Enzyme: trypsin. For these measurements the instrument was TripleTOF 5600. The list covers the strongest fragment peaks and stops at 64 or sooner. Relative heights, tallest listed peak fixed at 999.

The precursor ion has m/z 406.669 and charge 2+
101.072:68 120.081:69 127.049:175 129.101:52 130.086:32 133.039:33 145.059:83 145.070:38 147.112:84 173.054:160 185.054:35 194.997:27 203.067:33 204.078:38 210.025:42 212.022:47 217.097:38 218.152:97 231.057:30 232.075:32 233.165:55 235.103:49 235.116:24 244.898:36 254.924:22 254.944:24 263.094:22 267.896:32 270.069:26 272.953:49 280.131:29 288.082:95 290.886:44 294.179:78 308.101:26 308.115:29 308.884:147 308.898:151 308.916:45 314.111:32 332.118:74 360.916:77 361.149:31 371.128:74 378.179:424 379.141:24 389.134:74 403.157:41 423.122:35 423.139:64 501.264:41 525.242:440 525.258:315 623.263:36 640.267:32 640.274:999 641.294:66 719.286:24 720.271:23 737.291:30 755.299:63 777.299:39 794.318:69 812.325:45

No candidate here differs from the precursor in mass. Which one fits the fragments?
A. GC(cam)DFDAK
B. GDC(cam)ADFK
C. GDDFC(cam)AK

Choice C, GDDFC(cam)AK. The matched b and y ions number 3 for A, 5 for B and 8 for C.

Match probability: 99%
Peaks accounted for: {"F immonium": 120.081, "y1-H2O": 129.101, "y1-NH3": 130.086, "a2": 145.059, "y1": 147.112, "b2": 173.054, "int C(cam)A-CO": 204.078, "y2": 218.152, "int C(cam)A": 232.075, "b3-H2O": 270.069, "b3": 288.082, "y3-NH3": 361.149, "y3": 378.179, "int FC(cam)A": 379.141, "y4": 525.242, "y5": 640.274, "y6-H2O": 737.291, "y6": 755.299, "parent": 812.325}